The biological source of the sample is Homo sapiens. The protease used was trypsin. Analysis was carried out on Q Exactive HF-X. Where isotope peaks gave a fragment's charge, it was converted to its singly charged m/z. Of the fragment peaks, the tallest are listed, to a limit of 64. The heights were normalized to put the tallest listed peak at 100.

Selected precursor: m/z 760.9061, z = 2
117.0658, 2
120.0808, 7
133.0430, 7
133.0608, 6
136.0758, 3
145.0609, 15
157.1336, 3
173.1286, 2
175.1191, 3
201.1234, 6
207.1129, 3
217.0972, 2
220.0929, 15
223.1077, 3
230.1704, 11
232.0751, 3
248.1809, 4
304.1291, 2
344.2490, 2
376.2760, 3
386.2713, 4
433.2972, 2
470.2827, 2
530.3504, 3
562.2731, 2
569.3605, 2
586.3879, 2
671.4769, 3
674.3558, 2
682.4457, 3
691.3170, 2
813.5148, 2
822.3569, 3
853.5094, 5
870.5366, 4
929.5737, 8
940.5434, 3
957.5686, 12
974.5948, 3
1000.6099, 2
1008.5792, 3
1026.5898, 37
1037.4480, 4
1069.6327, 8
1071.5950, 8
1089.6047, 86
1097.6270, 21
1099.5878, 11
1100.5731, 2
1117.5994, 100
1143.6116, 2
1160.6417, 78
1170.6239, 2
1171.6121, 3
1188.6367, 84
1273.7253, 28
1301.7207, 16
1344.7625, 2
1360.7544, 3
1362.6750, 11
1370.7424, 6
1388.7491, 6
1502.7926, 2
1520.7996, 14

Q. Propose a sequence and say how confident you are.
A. (+229.16)-RISIGGGSC(+57.02)AISGG
Conf.: confident, 99%

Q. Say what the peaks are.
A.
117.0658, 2 int. GS-CO
120.0808, 7 ?
133.0430, 7 imm C(cam)
133.0608, 6 y2
136.0758, 3 ?
145.0609, 15 int. GS
157.1336, 3 ?
173.1286, 2 int. IS-CO
175.1191, 3 ?
201.1234, 6 int. IS
207.1129, 3 ?
217.0972, 2 ?
220.0929, 15 y3
223.1077, 3 ?
230.1704, 11 whole tag
232.0751, 3 int. C(+57.02)A
248.1809, 4 ?
304.1291, 2 ?
344.2490, 2 ?
376.2760, 3 ?
386.2713, 4 b1
433.2972, 2 ?
470.2827, 2 b8-H2O 2+
530.3504, 3 ?
562.2731, 2 ?
569.3605, 2 b3-NH3
586.3879, 2 b3
671.4769, 3 ?
674.3558, 2 ?
682.4457, 3 b4-NH3
691.3170, 2 ?
813.5148, 2 b6
822.3569, 3 ?
853.5094, 5 b7-NH3
870.5366, 4 b7
929.5737, 8 a8
940.5434, 3 b8-NH3
957.5686, 12 b8
974.5948, 3 ?
1000.6099, 2 ?
1008.5792, 3 ?
1026.5898, 37 ?
1037.4480, 4 ?
1069.6327, 8 ?
1071.5950, 8 ?
1089.6047, 86 a9
1097.6270, 21 ?
1099.5878, 11 b9-H2O
1100.5731, 2 b9-NH3
1117.5994, 100 b9
1143.6116, 2 ?
1160.6417, 78 a10
1170.6239, 2 b10-H2O
1171.6121, 3 b10-NH3
1188.6367, 84 b10
1273.7253, 28 a11
1301.7207, 16 b11
1344.7625, 2 ?
1360.7544, 3 a12
1362.6750, 11 ?
1370.7424, 6 b12-H2O
1388.7491, 6 b12
1502.7926, 2 ?
1520.7996, 14 parent